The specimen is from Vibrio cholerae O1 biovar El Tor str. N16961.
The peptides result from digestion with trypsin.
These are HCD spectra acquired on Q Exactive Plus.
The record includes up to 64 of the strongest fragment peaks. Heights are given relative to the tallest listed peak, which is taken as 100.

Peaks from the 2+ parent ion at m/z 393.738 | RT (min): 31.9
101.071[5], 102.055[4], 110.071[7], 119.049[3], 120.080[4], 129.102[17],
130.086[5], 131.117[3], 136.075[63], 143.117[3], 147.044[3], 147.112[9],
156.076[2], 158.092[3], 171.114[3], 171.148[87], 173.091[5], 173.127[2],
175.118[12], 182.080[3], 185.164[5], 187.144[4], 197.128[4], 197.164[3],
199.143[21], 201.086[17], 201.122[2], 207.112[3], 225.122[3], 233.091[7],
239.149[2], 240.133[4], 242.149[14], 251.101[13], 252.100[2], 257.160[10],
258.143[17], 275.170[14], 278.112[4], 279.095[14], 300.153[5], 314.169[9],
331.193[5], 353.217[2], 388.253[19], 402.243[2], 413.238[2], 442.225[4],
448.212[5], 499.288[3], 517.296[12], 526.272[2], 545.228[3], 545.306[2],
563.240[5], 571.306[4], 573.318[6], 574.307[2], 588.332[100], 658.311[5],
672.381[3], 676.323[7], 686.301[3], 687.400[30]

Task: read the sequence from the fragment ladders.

Precursor m/z 393.738, charge 2+, neutral mass 785.461 Da.

y ladder (C-terminus first), start = water + proton (19.018):
y1 147.112: +128.094 = K
y2 275.170: +128.058 = Q
y3 388.253: +113.083 = L/I
y4 517.296: +129.043 = E
y5 588.332: +71.036 = A
y6 687.400: +99.068 = V
What remains between the final y ion and the whole peptide (MH+)? 99.07 = V

The peptide in the match is VVAELQK, at 785.465 Da by calculation. Telling L from I takes more than these masses.

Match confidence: firm, 99%
Interpreted peaks: y1 at 147.11, y2 at 275.17, y3 at 388.25, y4 at 517.30, y5 at 588.33, y6 at 687.40, b2 at 199.14, y1-18 at 129.10, y1-17 at 130.09, y2-18 at 257.16, y2-17 at 258.14, y4-18 at 499.29, y5-17 at 571.31, a2 at 171.15, VA-28 internal at 143.12, VA internal at 171.11, AE-28 internal at 173.09, AE internal at 201.09, LQ internal at 242.15, VAE internal at 300.15, AEL internal at 314.17, VAEL internal at 413.24, AELQ internal at 442.23, Q immonium at 101.07, E immonium at 102.06